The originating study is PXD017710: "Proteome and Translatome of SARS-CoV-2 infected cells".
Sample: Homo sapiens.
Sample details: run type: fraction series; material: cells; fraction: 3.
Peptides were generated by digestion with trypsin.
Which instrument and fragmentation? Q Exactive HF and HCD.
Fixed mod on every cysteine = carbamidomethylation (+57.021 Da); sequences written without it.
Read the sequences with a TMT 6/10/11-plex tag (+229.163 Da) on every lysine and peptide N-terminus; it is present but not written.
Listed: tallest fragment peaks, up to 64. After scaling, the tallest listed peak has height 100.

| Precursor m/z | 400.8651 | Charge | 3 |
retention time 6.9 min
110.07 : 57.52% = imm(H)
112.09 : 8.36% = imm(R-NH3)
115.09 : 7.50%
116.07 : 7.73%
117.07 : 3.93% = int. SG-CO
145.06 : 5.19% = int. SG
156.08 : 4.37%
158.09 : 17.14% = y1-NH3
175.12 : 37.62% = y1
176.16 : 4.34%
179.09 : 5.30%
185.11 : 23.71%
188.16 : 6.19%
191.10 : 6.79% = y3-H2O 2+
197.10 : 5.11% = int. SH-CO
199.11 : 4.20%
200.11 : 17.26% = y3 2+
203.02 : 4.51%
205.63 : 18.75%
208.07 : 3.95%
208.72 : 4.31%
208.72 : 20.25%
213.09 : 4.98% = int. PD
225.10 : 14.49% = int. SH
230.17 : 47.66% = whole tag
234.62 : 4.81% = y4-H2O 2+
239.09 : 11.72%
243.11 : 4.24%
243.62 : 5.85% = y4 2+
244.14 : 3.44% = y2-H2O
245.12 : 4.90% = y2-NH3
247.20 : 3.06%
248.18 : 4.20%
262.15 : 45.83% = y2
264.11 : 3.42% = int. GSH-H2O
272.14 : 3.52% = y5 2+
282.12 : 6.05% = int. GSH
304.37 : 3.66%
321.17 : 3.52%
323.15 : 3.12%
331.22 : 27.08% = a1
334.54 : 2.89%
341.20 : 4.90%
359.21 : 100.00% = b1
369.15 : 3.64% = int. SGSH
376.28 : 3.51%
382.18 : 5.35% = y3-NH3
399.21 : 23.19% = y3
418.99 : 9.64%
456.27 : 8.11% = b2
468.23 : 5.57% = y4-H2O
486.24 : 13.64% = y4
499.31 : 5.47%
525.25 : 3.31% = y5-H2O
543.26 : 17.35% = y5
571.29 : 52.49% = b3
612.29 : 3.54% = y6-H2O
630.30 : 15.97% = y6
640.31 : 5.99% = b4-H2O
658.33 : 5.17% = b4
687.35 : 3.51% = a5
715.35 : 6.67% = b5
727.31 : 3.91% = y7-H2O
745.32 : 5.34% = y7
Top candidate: EPDSGSHSR
Estimated confidence: confident
Mods: only the fixed ones | Formula: C45[13C]4H78N15[15N]O19 | Mass error: +0.1 ppm | Cleavages seen: 8 of 8 | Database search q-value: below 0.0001 | Organism: Homo sapiens | Measured neutral mass: 1199.573 Da